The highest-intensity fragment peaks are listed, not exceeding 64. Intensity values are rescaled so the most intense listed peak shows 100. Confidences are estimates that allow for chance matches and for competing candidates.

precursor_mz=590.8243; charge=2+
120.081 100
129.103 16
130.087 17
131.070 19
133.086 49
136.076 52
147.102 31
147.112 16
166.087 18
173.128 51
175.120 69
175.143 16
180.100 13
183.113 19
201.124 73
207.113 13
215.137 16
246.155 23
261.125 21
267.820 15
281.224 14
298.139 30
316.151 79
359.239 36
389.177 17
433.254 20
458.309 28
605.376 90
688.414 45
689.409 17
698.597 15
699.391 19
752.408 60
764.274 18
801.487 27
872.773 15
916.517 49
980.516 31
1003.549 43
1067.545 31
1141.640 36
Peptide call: LSDLM(ox)FVLAR
Reliability: 99%
PTMs: oxidation on M5 | Precursor error: +1.6 ppm | Explained intensity: 62% | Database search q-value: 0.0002 | Neutral mass: 1179.634 Da
Fragment annotation: 175.120 y(1), 246.155 y(2), 359.239 y(3), 458.309 y(4), 605.376 y(5), 752.408 y(6), 433.254 y(7)^2, 980.516 y(8), 1067.545 y(9), 201.124 b(2), 316.151 b(3), 688.414 y(6)-CH4SO, 1003.549 y(9)-CH4SO, 183.113 b(2)-H2O, 298.139 b(3)-H2O, 173.128 a(2), 261.125 internal LM(ox), 120.081 immonium F

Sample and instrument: Proteolytic enzyme: trypsin. Fragmentation by HCD; spectra measured on Q Exactive HF.